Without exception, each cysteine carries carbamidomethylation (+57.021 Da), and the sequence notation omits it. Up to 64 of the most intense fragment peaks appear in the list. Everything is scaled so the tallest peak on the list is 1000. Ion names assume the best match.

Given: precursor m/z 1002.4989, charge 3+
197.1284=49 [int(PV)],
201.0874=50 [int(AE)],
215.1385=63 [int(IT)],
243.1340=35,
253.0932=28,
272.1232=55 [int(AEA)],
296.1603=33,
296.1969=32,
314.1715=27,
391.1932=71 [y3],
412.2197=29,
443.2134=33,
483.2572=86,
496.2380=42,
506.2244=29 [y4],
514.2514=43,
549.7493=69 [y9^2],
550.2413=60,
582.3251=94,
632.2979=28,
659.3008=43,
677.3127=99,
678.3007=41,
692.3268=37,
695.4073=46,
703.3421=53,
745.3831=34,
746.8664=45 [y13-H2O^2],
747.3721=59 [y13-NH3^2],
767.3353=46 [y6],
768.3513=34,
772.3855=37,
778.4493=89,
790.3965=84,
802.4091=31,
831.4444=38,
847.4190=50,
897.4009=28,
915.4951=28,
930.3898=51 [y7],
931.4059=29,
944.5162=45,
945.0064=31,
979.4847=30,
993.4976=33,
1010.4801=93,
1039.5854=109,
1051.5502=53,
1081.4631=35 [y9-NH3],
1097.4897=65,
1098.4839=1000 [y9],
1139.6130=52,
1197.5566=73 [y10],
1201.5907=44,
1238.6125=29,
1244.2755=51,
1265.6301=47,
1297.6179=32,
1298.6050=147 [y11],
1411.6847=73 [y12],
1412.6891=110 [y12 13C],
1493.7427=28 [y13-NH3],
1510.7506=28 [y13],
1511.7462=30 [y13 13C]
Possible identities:
- ETAEAYLGQPVKHAVITVPAYFNDSQ[Deamidated]R (prob. 90%)
Formula: C135H205N35O43
Precursor mass error: -6.0 ppm
Cleavages seen: 9 of 26
Protein match: Heat shock 70 kDa protein 6 (HSPA6, P17066)
Protein positions: 131-157
Species: Homo sapiens
Measured neutral mass: 3004.475 Da
Order not shown by the fragments: E1-A14, P19-A20, F22-N23, S25-R27

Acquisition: The biological source of the sample is Homo sapiens. Sample details: run type: fraction series; material: cell lysate tryptic digest; method: 2D SCX-RP UHPLC-MS/MS, long gradients; fraction: SCX 50 mM salt step. Digestion of the proteins employed trypsin. The experiment used HCD for fragmentation.